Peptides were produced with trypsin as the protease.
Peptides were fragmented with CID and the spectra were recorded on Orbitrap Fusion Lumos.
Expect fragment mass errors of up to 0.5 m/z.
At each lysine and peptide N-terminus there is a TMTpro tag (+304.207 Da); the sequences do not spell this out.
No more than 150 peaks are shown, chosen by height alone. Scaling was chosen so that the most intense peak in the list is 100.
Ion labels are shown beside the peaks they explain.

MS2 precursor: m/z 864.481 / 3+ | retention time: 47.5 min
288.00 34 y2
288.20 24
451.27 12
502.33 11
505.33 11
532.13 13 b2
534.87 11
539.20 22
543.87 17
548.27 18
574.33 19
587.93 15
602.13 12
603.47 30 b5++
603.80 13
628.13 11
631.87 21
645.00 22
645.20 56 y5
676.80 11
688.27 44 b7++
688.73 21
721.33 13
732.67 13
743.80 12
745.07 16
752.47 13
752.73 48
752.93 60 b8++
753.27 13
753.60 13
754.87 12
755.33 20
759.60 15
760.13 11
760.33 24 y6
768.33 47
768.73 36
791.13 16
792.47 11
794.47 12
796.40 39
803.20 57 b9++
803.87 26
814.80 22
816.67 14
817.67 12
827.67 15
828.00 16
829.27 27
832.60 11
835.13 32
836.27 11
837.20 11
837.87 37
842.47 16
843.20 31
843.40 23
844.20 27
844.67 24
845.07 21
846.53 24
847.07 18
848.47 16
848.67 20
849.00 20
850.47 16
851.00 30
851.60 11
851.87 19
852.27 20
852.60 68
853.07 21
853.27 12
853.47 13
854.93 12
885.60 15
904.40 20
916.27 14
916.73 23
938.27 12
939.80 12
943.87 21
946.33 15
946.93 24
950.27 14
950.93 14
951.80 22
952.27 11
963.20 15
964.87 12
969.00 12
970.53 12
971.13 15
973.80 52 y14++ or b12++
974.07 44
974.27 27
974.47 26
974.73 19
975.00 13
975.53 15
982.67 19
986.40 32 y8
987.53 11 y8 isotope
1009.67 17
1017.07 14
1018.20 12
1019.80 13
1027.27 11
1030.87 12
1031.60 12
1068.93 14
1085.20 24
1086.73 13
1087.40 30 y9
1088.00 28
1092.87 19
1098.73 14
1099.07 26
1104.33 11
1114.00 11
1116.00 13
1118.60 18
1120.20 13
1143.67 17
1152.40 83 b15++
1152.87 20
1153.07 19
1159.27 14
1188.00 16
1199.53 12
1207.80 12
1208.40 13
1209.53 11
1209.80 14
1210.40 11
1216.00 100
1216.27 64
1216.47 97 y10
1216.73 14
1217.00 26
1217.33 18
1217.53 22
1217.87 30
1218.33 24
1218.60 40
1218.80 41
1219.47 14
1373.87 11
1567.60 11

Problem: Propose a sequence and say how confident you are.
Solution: NILKQGIETPEDQNDLR (99%)

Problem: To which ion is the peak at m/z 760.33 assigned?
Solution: Peak at m/z 760.33, assigned y6: the last 6 residues (DQNDLR), charge 1+.

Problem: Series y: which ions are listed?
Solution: y2, y5, y6, y8, y9 and y10.

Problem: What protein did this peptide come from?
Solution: Splicing factor 1 (SF1, Q15637), residues 224 to 240.